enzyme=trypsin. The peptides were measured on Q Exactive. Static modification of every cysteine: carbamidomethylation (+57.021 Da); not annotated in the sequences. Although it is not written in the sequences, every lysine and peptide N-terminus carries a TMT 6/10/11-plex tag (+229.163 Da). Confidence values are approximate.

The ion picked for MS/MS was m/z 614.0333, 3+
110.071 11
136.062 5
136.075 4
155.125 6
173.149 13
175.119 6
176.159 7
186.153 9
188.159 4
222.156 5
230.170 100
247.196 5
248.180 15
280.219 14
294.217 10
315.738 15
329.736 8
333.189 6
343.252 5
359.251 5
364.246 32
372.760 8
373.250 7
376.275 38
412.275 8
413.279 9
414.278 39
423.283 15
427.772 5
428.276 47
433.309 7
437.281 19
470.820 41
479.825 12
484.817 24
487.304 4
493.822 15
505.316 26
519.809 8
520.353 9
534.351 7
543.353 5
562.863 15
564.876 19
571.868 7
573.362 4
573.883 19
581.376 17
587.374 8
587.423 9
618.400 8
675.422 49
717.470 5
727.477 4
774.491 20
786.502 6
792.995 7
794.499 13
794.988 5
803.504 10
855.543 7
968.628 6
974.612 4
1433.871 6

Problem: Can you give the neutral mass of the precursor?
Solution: Take the m/z, subtract 1.00728, multiply what remains by 3, and you get 1839.078 Da.

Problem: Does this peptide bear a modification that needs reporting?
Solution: Yes, it bears phosphorylation on S3.

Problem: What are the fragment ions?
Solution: 376.275: y1 +K, 505.316: y2 +E, 618.400: y3 +I, 675.422: y4 +G, 774.491: y5 +V, 587.423: b1 +K, 294.217: b1^2+, 329.736: b2^2+ +A, 359.251: y1-NH3, 487.304: y2-H2O, 364.246: b3-H3PO4^2+, 855.543: b4-H3PO4, 428.276: b4-H3PO4^2+, 968.628: b5-H3PO4, 484.817: b5-H3PO4^2+, 534.351: b6-H3PO4^2+, 562.863: b7-H3PO4^2+, 581.376: p-H3PO4^3+, 230.170: tag ion

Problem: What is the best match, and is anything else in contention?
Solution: KAS[+79.9663]QLVGIEK
How sure: near certain, 99%

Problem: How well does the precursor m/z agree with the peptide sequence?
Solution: Compared with the calculated m/z (614.0353), the error amounts to -3.2 ppm.